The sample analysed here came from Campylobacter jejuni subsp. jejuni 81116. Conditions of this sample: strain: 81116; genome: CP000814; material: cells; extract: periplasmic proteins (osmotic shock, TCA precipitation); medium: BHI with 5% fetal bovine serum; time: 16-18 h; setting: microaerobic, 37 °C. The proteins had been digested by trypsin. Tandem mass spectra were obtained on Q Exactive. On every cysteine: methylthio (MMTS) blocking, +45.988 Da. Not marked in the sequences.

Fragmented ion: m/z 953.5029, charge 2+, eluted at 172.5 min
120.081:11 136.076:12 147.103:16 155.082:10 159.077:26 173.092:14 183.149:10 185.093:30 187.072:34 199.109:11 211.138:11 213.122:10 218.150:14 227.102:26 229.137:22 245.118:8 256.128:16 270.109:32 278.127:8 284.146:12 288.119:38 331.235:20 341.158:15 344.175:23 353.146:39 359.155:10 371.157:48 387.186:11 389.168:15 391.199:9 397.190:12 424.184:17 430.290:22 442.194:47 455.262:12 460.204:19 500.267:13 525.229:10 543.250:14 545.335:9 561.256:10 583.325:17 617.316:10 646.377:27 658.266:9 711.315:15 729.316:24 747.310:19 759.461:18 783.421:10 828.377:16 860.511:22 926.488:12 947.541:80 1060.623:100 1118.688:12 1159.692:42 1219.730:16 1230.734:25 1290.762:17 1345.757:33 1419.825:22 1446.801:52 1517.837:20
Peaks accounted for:
218.150: y2 +AK
331.235: y3 +L
545.335: y5 +DV
646.377: y6 +T
759.461: y7 +I
860.511: y8 +T
947.541: y9 +S
1060.623: y10 +I
1159.692: y11 +V
1230.734: y12 +A
1345.757: y13 +D
1446.801: y14 +T
1517.837: y15 +A
187.072: b2 +DA
288.119: b3 +T
389.168: b4 +T
460.204: b5 +A
561.256: b6 +T
747.310: b8 +DA
270.109: b3-H2O
371.157: b4-H2O
442.194: b5-H2O
658.266: b7-H2O
828.377: b9-H2O
159.077: a2
155.082: int. AT-H2O
173.092: int. AT
359.155: int. ATDA
387.186: int. TDAV
Match: DATTATDAVISTITDVLAK (near certain)
Mods: none | Chemical formula: C81H140N20O32 | Theoretical neutral mass: 1904.9943 Da | Precursor mass error: -1.6 ppm | Share of listed intensity explained: 60% | Backbone bonds with an ion: 15 of 18 | Observed mass: 1904.991 Da